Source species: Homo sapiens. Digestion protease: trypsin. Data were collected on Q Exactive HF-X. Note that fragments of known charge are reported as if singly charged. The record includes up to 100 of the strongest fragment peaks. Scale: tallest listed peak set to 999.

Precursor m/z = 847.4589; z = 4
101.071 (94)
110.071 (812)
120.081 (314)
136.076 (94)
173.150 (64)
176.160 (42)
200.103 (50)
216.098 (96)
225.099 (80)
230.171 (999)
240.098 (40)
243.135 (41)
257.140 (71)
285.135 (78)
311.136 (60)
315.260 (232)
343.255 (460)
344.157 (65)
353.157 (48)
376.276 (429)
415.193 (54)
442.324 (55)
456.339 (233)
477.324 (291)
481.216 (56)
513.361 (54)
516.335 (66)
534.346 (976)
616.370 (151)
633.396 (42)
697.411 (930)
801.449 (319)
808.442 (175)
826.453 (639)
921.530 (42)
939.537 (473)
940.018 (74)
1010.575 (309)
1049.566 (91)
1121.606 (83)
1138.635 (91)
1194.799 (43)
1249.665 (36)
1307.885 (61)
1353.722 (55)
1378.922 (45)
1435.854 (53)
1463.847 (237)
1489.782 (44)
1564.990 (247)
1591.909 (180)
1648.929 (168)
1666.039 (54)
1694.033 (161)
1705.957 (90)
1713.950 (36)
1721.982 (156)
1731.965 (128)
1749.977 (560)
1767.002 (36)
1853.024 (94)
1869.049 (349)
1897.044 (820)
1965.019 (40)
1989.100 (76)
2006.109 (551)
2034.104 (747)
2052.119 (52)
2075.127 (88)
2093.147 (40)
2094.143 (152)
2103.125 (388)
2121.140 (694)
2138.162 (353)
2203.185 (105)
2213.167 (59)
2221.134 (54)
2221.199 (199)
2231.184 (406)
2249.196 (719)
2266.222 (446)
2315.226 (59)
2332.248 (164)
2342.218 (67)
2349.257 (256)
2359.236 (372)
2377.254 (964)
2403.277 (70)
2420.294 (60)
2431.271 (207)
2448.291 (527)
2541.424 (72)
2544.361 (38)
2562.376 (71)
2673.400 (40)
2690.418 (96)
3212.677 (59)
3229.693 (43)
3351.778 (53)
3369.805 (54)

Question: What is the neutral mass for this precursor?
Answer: It comes to 3385.806 Da, via (m/z − 1.00728) × 4.

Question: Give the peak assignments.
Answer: {"whole tag": 230.171, "y3": 534.346, "b17": 2377.254, "y4": 697.411, "b13": 1897.044, "immonium H": 110.071, "b14": 2034.104, "b16": 2249.196, "b15": 2121.140, "y5": 826.453, "b12": 1749.977, "a14": 2006.109, "b18": 2448.291, "y6": 939.537, "b1": 343.255, "y1": 376.276, "b16-H2O": 2231.184, "b15-H2O": 2103.125, "b17-H2O": 2359.236, "a13": 1869.049, "b5": 801.449, "immonium F": 120.081, "y7": 1010.575, "y2": 477.324, "a17": 2349.257, "b9": 1463.847, "b2": 456.339, "a1": 315.260, "b18-NH3": 2431.271, "a16": 2221.199, "b10": 1591.909, "y5-H2O": 808.442, "b11": 1648.929, "a12": 1721.982, "b3": 616.370, "b12-H2O": 1731.965, "SQ internal": 216.098, "b20": 2690.418, "immonium Y": 136.076, "immonium Q": 101.071, "b7": 1049.566, "y8": 1138.635, "y8-NH3": 1121.606, "HS internal": 225.099, "FH internal": 285.135, "b13-H2O++": 940.018, "FH-CO internal": 257.140, "y3-H2O": 516.335, "SQQ internal": 344.157, "a18": 2420.294, "HSQQ internal": 481.216, "y10": 1353.722, "SQQA internal": 415.193, "a9": 1435.854, "QA internal": 200.103, "HSQ internal": 353.157, "y6-H2O": 921.530, "LE internal": 243.135, "b20-NH3": 2673.400, "a15": 2093.147, "b19-NH3": 2544.361, "y9-NH3": 1249.665}

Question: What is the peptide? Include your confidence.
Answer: [TMT6plex]-IIC[Carbamidomethyl]QGFTGK[TMT6plex]QGTFHSQQALEYGTK[TMT6plex] (0.99)

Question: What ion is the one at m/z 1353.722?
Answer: m/z 1353.722 is labelled y10, which refers to the last 10 residues (SQQALEYGTK), charge 1+.

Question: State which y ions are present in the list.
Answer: y1, y2, y3, y4, y5, y6, y7, y8 and y10.